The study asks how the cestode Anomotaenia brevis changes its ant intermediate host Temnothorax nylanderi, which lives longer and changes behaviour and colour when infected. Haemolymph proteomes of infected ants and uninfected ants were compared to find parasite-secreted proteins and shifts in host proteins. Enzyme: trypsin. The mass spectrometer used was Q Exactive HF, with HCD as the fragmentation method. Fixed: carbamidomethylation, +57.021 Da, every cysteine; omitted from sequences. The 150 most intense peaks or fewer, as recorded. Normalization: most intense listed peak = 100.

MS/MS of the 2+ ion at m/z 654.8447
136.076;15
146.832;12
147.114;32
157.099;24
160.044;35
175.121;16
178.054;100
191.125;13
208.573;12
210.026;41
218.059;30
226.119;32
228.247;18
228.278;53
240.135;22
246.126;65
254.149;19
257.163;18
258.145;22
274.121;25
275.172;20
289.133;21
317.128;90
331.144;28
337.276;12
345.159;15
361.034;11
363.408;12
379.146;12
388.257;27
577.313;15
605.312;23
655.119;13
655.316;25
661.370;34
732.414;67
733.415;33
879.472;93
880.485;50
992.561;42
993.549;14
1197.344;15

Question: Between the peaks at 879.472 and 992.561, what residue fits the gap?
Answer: That is a gap of 113.089, so it matches leucine or isoleucine (L/I) (residue mass 113.084).

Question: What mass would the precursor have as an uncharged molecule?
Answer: 1307.675 Da, calculated as (m/z − 1.00728) × 2.

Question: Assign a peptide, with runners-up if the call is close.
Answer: VGCLFACLLQK, probability 0.99

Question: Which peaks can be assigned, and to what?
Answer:
147.114	y1
157.099	b2
218.059	internal GC
246.126	internal CL-CO
257.163	y2-H2O
258.145	y2-NH3
274.121	internal CL
275.172	y2
289.133	a3
317.128	b3
331.144	internal GCL
345.159	internal ACL
379.146	internal FAC
388.257	y3
605.312	y10 2+
661.370	y5
732.414	y6
733.415	y6 13C
879.472	y7
992.561	y8

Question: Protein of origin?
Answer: Uncharacterized protein LOC112457863 isoform X1 (LOC112457863, A0A6J1Q427, Temnothorax curvispinosus), residues 76 to 86.

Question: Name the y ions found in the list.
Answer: y1, y2, y3, y5, y6, y7, y8 and y10.

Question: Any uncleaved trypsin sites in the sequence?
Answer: Zero.

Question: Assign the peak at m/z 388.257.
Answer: Peak at m/z 388.257, assigned y3: the last 3 residues (LQK), charge 1+.